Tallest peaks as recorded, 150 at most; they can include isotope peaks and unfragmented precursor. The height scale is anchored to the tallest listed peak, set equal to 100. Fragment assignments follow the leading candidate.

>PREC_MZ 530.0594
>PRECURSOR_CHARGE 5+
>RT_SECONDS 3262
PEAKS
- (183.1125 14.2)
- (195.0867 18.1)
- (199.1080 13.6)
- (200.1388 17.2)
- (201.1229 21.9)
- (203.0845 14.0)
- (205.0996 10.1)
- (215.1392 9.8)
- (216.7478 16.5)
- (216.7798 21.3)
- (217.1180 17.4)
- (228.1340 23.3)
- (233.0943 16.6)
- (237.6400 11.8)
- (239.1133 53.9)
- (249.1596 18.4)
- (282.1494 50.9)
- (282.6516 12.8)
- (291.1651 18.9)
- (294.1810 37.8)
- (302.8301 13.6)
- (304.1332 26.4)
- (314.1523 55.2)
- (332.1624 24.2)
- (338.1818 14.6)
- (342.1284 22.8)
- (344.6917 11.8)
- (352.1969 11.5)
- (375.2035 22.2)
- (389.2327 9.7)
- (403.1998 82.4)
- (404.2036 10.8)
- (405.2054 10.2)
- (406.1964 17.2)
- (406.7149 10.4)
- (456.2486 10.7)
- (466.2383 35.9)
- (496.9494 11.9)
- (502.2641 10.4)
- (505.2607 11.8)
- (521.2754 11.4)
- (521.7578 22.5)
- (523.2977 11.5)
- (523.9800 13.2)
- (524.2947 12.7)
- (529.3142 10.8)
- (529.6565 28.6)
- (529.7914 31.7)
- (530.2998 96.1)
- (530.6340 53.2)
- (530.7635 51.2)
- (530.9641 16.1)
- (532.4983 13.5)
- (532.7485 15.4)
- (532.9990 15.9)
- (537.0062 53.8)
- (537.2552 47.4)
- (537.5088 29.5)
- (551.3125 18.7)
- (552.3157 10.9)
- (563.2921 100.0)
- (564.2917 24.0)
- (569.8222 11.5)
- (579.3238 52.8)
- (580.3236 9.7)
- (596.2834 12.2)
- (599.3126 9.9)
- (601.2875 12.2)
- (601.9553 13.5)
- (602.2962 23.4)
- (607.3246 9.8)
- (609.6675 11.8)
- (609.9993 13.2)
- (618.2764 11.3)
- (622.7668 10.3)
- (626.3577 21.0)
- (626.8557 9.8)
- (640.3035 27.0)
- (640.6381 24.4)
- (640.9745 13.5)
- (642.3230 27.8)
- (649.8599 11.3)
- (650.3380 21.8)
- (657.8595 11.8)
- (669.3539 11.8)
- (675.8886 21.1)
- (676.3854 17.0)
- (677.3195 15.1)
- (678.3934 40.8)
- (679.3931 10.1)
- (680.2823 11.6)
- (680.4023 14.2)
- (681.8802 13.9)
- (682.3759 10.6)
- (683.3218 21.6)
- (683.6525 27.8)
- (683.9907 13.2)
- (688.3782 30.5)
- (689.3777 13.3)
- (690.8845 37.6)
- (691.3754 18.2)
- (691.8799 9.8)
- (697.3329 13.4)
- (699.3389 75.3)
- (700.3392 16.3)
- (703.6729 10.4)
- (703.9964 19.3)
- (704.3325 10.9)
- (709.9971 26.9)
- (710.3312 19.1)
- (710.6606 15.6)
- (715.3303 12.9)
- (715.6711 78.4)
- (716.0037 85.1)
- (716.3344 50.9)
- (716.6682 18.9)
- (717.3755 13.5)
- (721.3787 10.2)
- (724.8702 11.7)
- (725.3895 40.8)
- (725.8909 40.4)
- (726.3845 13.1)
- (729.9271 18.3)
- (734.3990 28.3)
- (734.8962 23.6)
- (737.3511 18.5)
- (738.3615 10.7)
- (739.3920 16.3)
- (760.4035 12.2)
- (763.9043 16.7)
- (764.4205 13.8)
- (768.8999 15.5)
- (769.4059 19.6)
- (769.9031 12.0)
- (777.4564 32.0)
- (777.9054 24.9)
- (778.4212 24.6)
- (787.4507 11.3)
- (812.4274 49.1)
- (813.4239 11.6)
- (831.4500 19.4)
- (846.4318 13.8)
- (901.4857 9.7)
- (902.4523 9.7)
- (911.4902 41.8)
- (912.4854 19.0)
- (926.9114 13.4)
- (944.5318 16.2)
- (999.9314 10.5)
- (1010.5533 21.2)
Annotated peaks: y2 (294.1810); y4 (551.3125); y5 (688.3782); y5^2 (344.6917); y6 (787.4507); y7 (901.4857); y15^2 (902.4523); y15^3 (601.9553); y16^3 (640.3035); y17^3 (683.3218); y18^3 (715.6711); b2 (201.1229); b3 (332.1624); b4 (403.1998); b5 (502.2641); b6 (599.3126); y3-NH3 (406.1964); b2-H2O (183.1125); b3-H2O (314.1523); b13-H2O^2 (699.3389); a4 (375.2035); int(TMA) (304.1332); int(PED) (342.1284); b4 13C (404.2036); y4 13C (552.3157); y16^3 13C (640.6381); y16^3 13C2 (640.9745); y17^3 13C (683.6525); y17^3 13C2 (683.9907); y5 13C (689.3777); y18^3 13C (716.0037); y18^3 13C2 (716.3344); y18^3 13C3 (716.6682)
Putative IDs:
#1 VTMAVPEDLREACSNENVHKEFK | 99%
Elemental formula: C112H180N32O38S2
Monoisotopic mass: 2645.2578 Da
Matched intensity: 27%
Bond coverage: 12 of 22
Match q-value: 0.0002
Protein match: RNA-binding protein FXR2 (Fxr2, Q9WVR4)
Taxon: Mus musculus
Observed mass: 2645.261 Da

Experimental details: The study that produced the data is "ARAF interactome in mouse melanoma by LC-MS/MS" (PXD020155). Sample: Mus musculus. Experimental condition: strain: NRAS-mutated mouse melanoma cells; material: cultured melanoma cells; medium: HAM F-12 with 10% fetal bovine serum; extract: anti-ARAF immunoprecipitation, on-bead tryptic digest. The digesting enzyme was trypsin. MS2 spectra: HCD, acquired on Q Exactive HF-X.